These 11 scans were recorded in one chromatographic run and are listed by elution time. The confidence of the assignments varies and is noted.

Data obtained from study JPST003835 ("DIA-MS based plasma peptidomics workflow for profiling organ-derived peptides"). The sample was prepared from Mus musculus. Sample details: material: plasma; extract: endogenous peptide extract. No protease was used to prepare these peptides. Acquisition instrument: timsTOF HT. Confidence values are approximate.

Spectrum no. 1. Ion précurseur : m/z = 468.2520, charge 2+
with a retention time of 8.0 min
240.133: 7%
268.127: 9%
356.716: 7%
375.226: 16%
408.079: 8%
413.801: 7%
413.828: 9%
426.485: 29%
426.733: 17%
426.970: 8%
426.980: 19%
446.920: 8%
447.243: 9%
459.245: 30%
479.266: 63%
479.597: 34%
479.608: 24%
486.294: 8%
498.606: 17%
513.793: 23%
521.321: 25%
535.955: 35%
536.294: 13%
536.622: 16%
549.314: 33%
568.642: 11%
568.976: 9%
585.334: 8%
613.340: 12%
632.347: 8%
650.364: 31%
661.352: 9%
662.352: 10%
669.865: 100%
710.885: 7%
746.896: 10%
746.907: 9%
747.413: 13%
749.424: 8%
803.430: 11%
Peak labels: 268.127: b3-H2O | 375.226: y6^2+ | 459.245: precursor-H2O^2+ | 521.321: y4 | 632.347: y5-H2O | 650.364: y5 | 749.424: y6
Candidate sequences:
* EGVEAKRF | 90%
Theoretical neutral mass: 934.4872 Da
Intensity explained: 17%
Taxon: Mus musculus
Measured neutral mass: 934.489 Da

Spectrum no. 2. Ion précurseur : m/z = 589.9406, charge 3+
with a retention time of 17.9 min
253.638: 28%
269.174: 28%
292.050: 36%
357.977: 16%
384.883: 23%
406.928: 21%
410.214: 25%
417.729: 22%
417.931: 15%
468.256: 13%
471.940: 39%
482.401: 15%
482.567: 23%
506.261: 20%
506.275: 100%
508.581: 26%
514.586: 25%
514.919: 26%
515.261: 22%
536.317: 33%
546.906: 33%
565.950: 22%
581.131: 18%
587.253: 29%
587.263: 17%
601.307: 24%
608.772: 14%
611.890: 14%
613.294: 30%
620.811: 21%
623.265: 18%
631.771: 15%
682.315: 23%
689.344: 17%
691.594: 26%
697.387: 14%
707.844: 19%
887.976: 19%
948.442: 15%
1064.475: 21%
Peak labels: 253.638: y5^2+ | 417.729: y8^2+ | 468.256: y9^2+ | 506.275: y5 | 587.253: b10-H2O^2+ | 601.307: y11^2+ | 620.811: y12-H2O^2+ | 623.265: b11-NH3^2+ | 631.771: b11^2+
Candidate sequences:
* (-17.03)-QDPWGHETKEAPGPVH | 90%
Theoretical neutral mass: 1766.8012 Da
Intensity explained: 28%
Taxon: Mus musculus
Measured neutral mass: 1766.800 Da

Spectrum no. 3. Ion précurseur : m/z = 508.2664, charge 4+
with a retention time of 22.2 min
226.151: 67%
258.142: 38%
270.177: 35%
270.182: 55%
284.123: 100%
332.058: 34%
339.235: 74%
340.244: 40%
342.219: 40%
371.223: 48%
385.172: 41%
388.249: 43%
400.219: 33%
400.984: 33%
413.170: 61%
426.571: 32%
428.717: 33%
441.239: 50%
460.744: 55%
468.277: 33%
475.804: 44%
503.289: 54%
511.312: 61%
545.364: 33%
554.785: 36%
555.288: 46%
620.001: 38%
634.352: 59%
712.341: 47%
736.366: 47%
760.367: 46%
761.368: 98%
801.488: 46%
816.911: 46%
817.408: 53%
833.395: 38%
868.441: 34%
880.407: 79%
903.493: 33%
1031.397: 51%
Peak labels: 258.142: y2-NH3 | 284.123: internal PEG | 371.223: y3-NH3 | 388.249: y3 | 413.170: internal PEGE | 503.289: y4 | 620.001: y16^3+ | 760.367: y13^2+ | 816.911: y14^2+ | 817.408: y14^2+ iso1 | 880.407: y7
Candidate sequences:
* TAPKIPEGEKVDFDDIQK | 90%
Theoretical neutral mass: 2029.0368 Da
Intensity explained: 31%
Taxon: Mus musculus
Measured neutral mass: 2029.036 Da

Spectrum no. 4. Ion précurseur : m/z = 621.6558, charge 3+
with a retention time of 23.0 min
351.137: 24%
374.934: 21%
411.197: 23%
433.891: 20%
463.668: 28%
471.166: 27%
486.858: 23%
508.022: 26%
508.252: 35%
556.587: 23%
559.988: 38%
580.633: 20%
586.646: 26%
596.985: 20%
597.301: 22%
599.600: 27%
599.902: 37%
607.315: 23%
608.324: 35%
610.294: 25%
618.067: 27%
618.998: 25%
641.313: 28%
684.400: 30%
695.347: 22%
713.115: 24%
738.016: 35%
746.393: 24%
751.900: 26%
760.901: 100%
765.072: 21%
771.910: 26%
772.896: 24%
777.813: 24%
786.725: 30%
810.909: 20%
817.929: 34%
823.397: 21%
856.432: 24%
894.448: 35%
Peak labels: 684.400: y6 | 760.901: y14-NH3^2+ | 817.929: y15^2+
Candidate sequences:
* DLPGQQPVSEQAQQKLP | 60%
Measured neutral mass: 1861.946 Da

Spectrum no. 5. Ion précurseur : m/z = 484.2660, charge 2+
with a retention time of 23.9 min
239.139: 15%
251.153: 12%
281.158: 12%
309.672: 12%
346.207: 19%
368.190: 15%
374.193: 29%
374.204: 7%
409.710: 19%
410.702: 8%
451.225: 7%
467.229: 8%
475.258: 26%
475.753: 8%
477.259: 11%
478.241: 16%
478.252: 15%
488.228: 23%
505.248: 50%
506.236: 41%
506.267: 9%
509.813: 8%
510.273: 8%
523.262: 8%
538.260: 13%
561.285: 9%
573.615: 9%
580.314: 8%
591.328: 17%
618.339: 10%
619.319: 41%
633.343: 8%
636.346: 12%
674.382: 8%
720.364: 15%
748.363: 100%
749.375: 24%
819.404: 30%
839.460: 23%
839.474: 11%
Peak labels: 281.158: b3-H2O | 309.672: b6-H2O^2+ | 368.190: b4-H2O | 374.193: b7-H2O^2+ | 409.710: b8-H2O^2+ | 475.258: precursor-H2O^2+ | 475.753: precursor-NH3^2+ | 505.248: b5-H2O | 506.236: b5-NH3 | 523.262: b5 | 618.339: b6-H2O | 619.319: b6-NH3 | 636.346: b6 | 748.363: b7-NH3 | 819.404: b8-NH3 | 839.460: y8
Candidate sequences:
* QGLSHLEAL | 90%
Theoretical neutral mass: 966.5134 Da
Intensity explained: 60%
Measured neutral mass: 966.517 Da

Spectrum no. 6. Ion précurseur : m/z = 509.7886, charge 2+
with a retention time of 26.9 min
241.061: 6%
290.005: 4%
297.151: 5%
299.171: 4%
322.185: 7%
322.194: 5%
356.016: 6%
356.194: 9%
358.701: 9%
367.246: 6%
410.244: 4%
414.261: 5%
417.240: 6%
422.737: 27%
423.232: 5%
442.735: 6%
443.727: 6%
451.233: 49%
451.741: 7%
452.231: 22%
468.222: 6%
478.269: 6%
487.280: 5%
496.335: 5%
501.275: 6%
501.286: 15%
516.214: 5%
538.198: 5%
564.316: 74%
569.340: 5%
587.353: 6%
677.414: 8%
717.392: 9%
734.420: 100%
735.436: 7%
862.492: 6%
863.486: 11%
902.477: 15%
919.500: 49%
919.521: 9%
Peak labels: 299.171: internal QGL | 322.185: y2 | 356.194: internal GQGL | 422.737: y7-H2O^2+ | 423.232: y7-NH3^2+ | 451.233: y3 | 451.741: y8-NH3^2+ | 501.275: precursor-NH3^2+ | 564.316: y4 | 717.392: y6-NH3 | 734.420: y6 | 862.492: y7 | 902.477: y8-NH3 | 919.500: y8
Candidate sequences:
* VGQGLIERF | 99%
Theoretical neutral mass: 1017.5607 Da
Intensity explained: 67%
Taxon: Mus musculus
Measured neutral mass: 1017.563 Da

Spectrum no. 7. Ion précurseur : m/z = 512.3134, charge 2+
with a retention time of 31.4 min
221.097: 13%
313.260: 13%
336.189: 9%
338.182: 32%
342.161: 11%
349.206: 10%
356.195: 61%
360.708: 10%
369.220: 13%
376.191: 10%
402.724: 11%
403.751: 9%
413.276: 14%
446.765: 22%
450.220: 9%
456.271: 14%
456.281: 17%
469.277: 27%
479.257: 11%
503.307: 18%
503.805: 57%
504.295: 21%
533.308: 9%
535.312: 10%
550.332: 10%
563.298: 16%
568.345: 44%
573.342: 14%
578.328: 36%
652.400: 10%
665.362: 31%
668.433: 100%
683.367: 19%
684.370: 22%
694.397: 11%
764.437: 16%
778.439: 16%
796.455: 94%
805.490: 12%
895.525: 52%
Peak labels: 313.260: a3 | 338.182: y3-H2O | 356.195: y3 | 446.765: b8^2+ | 456.281: b4 | 469.277: y4 | 503.307: precursor-H2O^2+ | 503.805: precursor-NH3^2+ | 550.332: y5-H2O | 568.345: y5 | 665.362: y6-H2O | 668.433: b6 | 683.367: y6 | 778.439: y7-H2O | 796.455: y7 | 805.490: b7 | 895.525: y8
Candidate sequences:
* KVLDVLHSL | 99%
Theoretical neutral mass: 1022.6124 Da
Intensity explained: 67%
Measured neutral mass: 1022.612 Da

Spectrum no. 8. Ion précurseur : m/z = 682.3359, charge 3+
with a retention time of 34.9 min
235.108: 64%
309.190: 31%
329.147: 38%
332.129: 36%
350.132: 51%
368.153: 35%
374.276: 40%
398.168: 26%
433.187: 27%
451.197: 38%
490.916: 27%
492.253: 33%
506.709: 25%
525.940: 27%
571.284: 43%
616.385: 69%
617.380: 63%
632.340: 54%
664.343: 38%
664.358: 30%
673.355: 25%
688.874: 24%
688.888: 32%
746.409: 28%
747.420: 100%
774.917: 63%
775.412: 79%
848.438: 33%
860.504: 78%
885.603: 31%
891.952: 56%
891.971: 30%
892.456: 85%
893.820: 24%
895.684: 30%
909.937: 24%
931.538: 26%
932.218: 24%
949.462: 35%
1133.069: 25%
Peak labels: 235.108: a2 | 332.129: b3-H2O | 350.132: b3 | 374.276: y3 | 616.385: y6 | 632.340: y13^2+ | 688.888: y14^2+ | 746.409: y15^2+ | 747.420: y7 | 774.917: y16^2+ | 775.412: y16^2+ iso1 | 848.438: y17^2+ | 860.504: y8 | 891.952: y18^2+ | 892.456: y18^2+ iso1 | 931.538: y9 | 949.462: y19^2+
Candidate sequences:
* FDSFGDLSSASAIMGNAKVK | 99%
Theoretical neutral mass: 2043.9935 Da
Intensity explained: 56%
Measured neutral mass: 2043.986 Da

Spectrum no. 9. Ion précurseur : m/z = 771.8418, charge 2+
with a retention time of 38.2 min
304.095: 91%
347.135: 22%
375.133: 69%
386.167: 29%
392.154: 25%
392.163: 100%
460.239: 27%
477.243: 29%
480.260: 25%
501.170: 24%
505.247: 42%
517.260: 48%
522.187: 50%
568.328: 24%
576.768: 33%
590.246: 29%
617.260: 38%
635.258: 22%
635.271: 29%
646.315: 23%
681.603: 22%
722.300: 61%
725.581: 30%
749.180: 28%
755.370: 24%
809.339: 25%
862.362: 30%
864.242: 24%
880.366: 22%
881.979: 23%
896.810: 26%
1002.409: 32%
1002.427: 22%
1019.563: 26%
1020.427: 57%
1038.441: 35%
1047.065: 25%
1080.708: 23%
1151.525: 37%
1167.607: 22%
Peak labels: 375.133: y4-NH3 | 392.163: y4 | 505.247: y5 | 522.187: b5 | 617.260: b6-H2O | 635.271: b6 | 722.300: b7 | 809.339: b8 | 862.362: b9-H2O | 880.366: b9 | 1020.427: b11-H2O | 1038.441: b11 | 1151.525: b12
Candidate sequences:
* DSFGDLSSASAIMGNA | 90%
Theoretical neutral mass: 1541.6668 Da
Intensity explained: 43%
Measured neutral mass: 1541.669 Da

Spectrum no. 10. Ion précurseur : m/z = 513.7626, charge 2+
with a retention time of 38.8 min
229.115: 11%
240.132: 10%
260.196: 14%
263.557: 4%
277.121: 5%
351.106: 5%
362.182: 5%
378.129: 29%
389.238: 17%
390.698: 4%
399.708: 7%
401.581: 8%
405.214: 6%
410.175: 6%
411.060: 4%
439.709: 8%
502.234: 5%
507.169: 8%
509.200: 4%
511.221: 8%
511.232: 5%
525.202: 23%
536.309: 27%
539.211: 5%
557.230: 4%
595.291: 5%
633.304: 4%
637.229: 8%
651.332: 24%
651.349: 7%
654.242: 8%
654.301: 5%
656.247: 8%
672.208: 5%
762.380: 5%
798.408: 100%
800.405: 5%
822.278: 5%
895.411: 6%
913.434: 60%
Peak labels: 229.115: b2 | 260.196: y2 | 277.121: internal EF | 378.129: internal DFD | 390.698: y6-H2O^2+ | 399.708: y6^2+ | 536.309: y4 | 539.211: internal FDEF | 651.332: y5 | 798.408: y6 | 895.411: y7-H2O | 913.434: y7
Candidate sequences:
* IDFDEFLK | 55%
* LDFDFEKL | 35%
Measured neutral mass: 1025.511 Da

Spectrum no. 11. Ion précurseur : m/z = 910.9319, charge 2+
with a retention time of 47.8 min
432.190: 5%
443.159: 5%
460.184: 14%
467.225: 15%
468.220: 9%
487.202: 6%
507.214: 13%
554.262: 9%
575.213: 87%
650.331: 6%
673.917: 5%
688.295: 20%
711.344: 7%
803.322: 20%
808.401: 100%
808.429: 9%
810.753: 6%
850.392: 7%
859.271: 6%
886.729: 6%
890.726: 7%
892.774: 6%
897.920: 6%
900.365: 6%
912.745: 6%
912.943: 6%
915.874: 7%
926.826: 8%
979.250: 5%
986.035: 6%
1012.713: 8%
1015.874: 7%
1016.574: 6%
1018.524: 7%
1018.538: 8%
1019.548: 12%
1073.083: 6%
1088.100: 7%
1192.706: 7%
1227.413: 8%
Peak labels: 432.190: a4 | 443.159: b4-NH3 | 460.184: b4 | 467.225: y4 | 507.214: internal YDLD | 554.262: internal PPFPD | 575.213: b5 | 688.295: b6 | 711.344: y6 | 803.322: b7 | 808.401: y7 | 1018.538: y9
Candidate sequences:
* (-17.03)-QGQYDLDPLPPFPDHV | 99%
Theoretical neutral mass: 1819.8417 Da
Intensity explained: 62%
Measured neutral mass: 1819.849 Da